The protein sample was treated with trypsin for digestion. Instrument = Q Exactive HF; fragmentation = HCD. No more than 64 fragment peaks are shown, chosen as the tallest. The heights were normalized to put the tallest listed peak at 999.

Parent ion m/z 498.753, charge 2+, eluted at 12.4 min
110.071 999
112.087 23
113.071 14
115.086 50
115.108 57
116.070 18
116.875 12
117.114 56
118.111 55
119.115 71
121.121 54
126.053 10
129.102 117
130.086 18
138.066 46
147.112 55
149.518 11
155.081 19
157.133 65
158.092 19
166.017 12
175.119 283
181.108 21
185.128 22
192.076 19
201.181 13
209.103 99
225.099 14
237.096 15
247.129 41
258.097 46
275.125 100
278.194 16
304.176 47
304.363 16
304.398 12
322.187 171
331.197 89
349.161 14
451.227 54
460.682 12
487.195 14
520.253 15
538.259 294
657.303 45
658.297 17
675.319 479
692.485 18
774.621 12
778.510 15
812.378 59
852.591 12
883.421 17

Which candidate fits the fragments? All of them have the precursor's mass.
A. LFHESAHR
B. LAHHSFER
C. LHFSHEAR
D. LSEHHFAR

The answer is B.

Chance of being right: 0.99
Assigned peaks: 175.119: y1+, 451.227: y3+, 538.259: y4+, 675.319: y5+, 812.378: y6+, 883.421: y7+, 185.128: b2+, 322.187: b3+, 158.092: y1-NH3+, 520.253: y4-H2O+, 657.303: y5-H2O+, 658.297: y5-NH3+, 304.176: b3-H2O+, 157.133: a2+, 181.108: int AH-CO, 209.103: int AH, 225.099: int HS, 247.129: int HH-CO, 275.125: int HH, 110.071: imm(H), 112.087: imm(R-NH3)